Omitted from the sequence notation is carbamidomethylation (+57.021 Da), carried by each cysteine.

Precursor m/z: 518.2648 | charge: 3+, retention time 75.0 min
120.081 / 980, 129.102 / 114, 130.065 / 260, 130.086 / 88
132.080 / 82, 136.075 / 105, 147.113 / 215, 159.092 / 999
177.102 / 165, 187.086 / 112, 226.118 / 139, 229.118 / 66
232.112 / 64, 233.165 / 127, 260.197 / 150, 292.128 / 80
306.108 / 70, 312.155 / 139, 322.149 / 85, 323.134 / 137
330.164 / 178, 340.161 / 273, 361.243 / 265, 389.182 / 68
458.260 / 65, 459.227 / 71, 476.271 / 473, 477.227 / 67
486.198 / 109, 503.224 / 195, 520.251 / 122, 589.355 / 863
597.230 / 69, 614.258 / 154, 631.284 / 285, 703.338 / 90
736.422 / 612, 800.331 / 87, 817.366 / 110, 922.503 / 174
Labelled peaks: {"147.113": "y1", "260.197": "y2", "361.243": "y3", "476.271": "y4", "589.355": "y5", "736.422": "y6", "922.503": "y7", "340.161": "b3", "503.224": "b4", "631.284": "b5", "817.366": "b6", "129.102": "y1-H2O", "130.086": "y1-NH3", "458.260": "y4-H2O", "322.149": "b3-H2O", "323.134": "b3-NH3", "486.198": "b4-NH3", "614.258": "b5-NH3", "800.331": "b6-NH3", "226.118": "internal PQ", "229.118": "internal ID", "292.128": "internal QY", "312.155": "internal IDT-H2O", "330.164": "internal IDT", "389.182": "internal PQY", "120.081": "imm F", "136.075": "imm Y", "159.092": "imm W"}
Candidate sequences:
1. NPQYQWFIDTLK (high)
Modified residues: none; Molecular formula: C74H105N17O20; Calculated mass: 1551.7722 Da; Precursor mass error: +0.3 ppm; Bond coverage: 9 of 11; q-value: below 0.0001; Protein match: glutamate--tRNA ligase (SMACR_05130, A0A8S8ZMM9); Taxon: Sordaria macrospora; Observed mass: 1551.773 Da; Order taken from the database: N1-Q3

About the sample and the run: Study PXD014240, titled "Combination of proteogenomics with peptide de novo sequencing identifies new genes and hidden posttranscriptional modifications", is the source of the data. In terms of species, the sample is from Sordaria macrospora. Recorded for this sample: strain: R19027 (wild type); genotype: wild type; genome: PRJNA391581; material: mycelium; time: 7 days; medium: BMM liquid medium; method: trypsin digestion, pH 8. The digestion used trypsin.